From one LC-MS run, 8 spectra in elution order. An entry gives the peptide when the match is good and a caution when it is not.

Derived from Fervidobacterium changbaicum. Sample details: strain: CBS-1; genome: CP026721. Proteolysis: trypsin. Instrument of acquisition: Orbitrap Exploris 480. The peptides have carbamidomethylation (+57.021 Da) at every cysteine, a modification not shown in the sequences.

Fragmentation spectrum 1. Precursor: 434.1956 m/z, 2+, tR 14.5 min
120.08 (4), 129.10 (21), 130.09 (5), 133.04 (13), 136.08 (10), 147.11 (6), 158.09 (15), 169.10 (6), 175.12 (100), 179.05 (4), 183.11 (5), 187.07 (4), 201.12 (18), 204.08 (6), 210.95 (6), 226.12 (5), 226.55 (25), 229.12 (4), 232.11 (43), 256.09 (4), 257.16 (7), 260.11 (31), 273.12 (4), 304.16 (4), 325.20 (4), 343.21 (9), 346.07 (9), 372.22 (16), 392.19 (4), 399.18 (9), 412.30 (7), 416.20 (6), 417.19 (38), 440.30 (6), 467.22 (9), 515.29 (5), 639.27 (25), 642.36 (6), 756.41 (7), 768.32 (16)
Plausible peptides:
1. VEGDYER (confidence 0.80)
Peak labels:
136.08,Imm-Y
158.09,y1-NH3
175.12,y1
201.12,a2
229.12,b2
304.16,y2
467.22,y3
639.27,y5
768.32,y6

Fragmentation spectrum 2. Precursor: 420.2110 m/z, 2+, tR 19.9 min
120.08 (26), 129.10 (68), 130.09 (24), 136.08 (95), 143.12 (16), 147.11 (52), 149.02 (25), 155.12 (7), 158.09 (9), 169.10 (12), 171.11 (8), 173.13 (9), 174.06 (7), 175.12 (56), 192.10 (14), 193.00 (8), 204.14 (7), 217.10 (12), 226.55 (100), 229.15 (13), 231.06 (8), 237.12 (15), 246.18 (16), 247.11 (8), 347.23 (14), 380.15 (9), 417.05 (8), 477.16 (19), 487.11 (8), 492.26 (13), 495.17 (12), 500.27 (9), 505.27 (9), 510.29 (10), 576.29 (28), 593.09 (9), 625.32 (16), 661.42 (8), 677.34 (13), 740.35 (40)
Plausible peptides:
1. VDDYTVK (confidence 0.98)
PTMs: none
Elemental formula: C37H58N8O14
Mass error: +0.2 ppm
Matched intensity: 43%
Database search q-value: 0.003
Peak labels:
129.10,y1-H2O
130.09,y1-NH3
136.08,Imm-Y
147.11,y1
229.15,y2-NH3
246.18,y2
347.23,y3
380.15,internal DYT
510.29,y4
625.32,y5
740.35,y6

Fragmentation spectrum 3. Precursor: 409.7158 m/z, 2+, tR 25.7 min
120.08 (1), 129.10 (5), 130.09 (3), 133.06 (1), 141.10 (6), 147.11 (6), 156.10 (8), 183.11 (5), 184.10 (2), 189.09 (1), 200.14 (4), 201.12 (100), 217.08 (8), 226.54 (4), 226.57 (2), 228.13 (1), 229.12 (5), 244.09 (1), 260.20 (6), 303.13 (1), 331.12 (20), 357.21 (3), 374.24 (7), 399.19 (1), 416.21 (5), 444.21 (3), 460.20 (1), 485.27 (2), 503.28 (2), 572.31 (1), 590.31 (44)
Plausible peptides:
1. DISENIK (confidence 0.90)
PTMs: none
Elemental formula: C34H59N9O14
Mass error: -1.3 ppm
Matched intensity: 86%
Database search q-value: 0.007
Peak labels:
129.10,y1-H2O
130.09,y1-NH3
147.11,y1
189.09,internal SE-CO
200.14,internal NI-CO
201.12,a2
217.08,internal SE
228.13,internal NI
229.12,b2
244.09,internal EN
260.20,y2
331.12,internal SEN
357.21,y3-NH3
374.24,y3
444.21,internal ISEN
485.27,y4-H2O
503.28,y4
572.31,y5-H2O
590.31,y5

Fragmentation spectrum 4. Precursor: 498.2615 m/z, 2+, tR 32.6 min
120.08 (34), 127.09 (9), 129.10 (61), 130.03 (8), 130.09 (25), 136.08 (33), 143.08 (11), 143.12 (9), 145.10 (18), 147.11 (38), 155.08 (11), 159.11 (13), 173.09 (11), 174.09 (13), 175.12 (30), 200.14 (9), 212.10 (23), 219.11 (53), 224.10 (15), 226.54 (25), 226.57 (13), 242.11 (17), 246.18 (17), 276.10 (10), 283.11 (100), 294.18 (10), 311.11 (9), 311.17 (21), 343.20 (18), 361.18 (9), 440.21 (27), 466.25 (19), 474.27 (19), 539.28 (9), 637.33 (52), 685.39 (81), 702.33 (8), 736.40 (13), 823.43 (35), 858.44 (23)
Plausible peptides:
1. ATSVYLADR (confidence 0.98)
PTMs: none
Elemental formula: C43H70N12O15
Mass error: +0.1 ppm
Matched intensity: 26%
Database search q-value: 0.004
Peak labels:
136.08,Imm-Y
145.10,a2
155.08,b2-H2O
173.09,b2
175.12,y1
242.11,b3-H2O
361.18,y3
474.27,y4
637.33,y5
736.40,y6
823.43,y7

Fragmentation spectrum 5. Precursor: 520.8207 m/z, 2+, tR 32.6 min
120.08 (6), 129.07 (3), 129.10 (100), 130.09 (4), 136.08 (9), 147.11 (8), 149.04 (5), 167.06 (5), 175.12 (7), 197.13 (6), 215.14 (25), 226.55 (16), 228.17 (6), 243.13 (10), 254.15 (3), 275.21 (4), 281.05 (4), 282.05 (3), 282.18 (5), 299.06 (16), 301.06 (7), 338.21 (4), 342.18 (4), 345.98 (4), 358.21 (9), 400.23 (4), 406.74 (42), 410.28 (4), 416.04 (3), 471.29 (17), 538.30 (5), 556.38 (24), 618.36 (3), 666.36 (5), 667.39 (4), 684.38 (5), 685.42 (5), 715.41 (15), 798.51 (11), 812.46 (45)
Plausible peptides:
1. VKPPFPVQK at M+1 (confidence 0.90)
PTMs: none
Elemental formula: C51H82N12O11
Matched intensity: 57%
Peak labels:
120.08,Imm-F
129.10,y1-H2O
130.09,y1-NH3
147.11,y1
228.17,b2
342.18,internal PPF
358.21,y6++
406.74,y7++
471.29,y4
618.36,y5
666.36,internal PPFPVQ
715.41,y6
812.46,y7

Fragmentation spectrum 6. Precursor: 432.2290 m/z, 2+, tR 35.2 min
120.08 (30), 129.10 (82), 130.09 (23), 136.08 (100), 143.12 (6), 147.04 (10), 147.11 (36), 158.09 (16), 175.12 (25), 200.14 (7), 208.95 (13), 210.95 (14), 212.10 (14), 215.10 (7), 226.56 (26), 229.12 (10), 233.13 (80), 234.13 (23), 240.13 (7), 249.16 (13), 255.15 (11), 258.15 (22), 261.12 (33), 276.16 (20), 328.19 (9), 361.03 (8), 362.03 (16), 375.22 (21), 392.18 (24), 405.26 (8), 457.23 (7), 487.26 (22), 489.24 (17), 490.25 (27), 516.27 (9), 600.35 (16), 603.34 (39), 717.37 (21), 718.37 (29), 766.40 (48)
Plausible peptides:
1. PYIDVEK (confidence 0.90)
PTMs: none
Elemental formula: C40H62N8O13
Mass error: -0.2 ppm
Matched intensity: 64%
Peak labels:
129.10,y1-H2O
130.09,y1-NH3
136.08,Imm-Y
147.11,y1
215.10,internal DV
229.12,internal ID
233.13,a2
258.15,y2-H2O
261.12,b2
276.16,y2
328.19,internal IDV
375.22,y3
392.18,internal YID
457.23,internal IDVE
489.24,b4
490.25,y4
603.34,y5
766.40,y6

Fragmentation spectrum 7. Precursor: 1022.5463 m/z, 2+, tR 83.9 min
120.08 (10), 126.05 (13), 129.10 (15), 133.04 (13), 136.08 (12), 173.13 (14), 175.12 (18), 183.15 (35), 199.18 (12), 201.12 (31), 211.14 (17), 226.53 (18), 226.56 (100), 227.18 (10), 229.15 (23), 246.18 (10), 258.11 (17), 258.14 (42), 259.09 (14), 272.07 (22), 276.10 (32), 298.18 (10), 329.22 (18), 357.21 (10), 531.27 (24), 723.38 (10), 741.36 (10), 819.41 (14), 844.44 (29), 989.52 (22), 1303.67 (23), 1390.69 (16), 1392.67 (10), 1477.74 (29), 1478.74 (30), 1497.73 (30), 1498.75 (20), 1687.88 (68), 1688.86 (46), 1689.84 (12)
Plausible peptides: unidentified

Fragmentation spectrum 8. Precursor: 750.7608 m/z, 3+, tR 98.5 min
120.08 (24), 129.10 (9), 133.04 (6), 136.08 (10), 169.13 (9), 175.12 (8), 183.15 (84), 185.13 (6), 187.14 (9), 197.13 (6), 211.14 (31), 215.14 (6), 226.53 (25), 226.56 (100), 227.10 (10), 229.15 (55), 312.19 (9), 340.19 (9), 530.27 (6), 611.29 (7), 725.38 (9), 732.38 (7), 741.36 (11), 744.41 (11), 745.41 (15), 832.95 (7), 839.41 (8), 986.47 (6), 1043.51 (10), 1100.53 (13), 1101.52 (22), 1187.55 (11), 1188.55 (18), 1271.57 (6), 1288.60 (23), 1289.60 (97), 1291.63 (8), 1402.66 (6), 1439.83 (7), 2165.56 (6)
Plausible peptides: unknown